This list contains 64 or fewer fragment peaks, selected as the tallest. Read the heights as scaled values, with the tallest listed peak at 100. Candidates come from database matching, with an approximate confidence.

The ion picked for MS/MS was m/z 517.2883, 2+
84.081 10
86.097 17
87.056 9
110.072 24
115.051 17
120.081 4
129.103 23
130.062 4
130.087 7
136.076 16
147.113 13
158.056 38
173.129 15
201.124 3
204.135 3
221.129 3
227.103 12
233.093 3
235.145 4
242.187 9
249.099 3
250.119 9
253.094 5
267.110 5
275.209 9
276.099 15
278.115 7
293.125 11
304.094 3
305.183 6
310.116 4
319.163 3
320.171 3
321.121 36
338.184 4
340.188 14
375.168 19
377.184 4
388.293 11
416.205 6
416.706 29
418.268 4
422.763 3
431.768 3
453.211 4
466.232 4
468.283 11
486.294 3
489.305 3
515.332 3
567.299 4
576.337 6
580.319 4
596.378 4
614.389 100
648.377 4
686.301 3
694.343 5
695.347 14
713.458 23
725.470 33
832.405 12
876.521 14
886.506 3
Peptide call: (+42.01)-NYVPELKK at M+1, tentative, 60%; (+42.01)-N(+0.98)YVPELKK, speculative, 30%
Measured neutral mass: 1032.562 Da (M+1 peak)
Annotation for the first candidate: y1 (147.113), y2 (275.209), y3 (388.293), y5 (614.389), y6 (713.458), y7 (876.521), y1-H2O (129.103), y1-NH3 (130.087), y5-H2O (596.378), internal PEL (340.188), internal PELK (468.283), imm K-NH3 (84.081), imm L/I (86.097), imm N (87.056), imm Y (136.076)

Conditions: Sampled organism(s): Borreliella burgdorferi. Experimental condition: run type: fraction series; strain: B31-5A4; extract: total proteome, high pH reversed-phase fractionation; fraction: fraction 14.